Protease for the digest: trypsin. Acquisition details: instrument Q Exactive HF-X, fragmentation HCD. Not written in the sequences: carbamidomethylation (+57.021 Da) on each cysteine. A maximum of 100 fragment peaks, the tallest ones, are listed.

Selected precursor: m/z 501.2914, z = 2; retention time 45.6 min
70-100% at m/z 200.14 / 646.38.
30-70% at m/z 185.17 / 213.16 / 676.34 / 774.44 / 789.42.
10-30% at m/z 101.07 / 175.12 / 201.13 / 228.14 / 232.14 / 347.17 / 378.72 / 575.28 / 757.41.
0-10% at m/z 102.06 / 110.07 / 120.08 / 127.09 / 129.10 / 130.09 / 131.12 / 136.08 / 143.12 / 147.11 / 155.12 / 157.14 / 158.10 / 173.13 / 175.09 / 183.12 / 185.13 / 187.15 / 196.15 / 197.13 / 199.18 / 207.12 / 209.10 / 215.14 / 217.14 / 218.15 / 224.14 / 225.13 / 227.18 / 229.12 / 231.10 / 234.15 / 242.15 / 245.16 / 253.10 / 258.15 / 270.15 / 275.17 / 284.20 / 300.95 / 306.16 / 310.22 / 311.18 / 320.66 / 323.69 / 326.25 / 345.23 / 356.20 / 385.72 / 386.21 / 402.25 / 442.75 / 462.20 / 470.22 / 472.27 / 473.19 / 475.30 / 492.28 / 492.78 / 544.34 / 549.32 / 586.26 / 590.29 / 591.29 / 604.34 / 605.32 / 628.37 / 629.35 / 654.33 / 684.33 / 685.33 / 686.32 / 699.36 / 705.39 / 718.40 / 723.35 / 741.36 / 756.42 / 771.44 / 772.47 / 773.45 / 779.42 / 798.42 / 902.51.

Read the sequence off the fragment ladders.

Charge 2+ and m/z 501.2914 put the neutral mass of the precursor at 1000.568 Da.

y-ion ladder, read starting at the C-terminus, from H2O plus a proton (19.018):
y1 175.12: +156.10 = R
y2 232.14: +57.02 = G
y3 347.17: +115.03 = D
y4 462.20: +115.03 = D
y5 575.28: +113.08 = L/I
y6 676.34: +101.06 = T
y7 789.42: +113.08 = L/I
y8 902.51: +113.09 = L/I
MH+ minus the last y ion: 99.07 = V

b ions read from the N-terminal end; the starting point is a proton (1.007):
b2 213.16: +212.15 = a gap, perhaps L/I + V
b3 326.25: +113.09 = L/I

The peptide VLLTLDDGR is the match, with a theoretical mass of 1000.555 Da. The mass differences alone cannot distinguish L from I.

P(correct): 0.99
Peak labels: {"y1-NH3": 158.10, "y1": 175.12, "a2": 185.17, "b2": 213.16, "y2": 232.14, "b3": 326.25, "y3": 347.17, "y7-H2O^2+": 386.21, "y8-H2O^2+": 442.75, "y4": 462.20, "p-H2O^2+": 492.28, "p-NH3^2+": 492.78, "y5": 575.28, "y6": 676.34, "y7": 789.42, "y8": 902.51}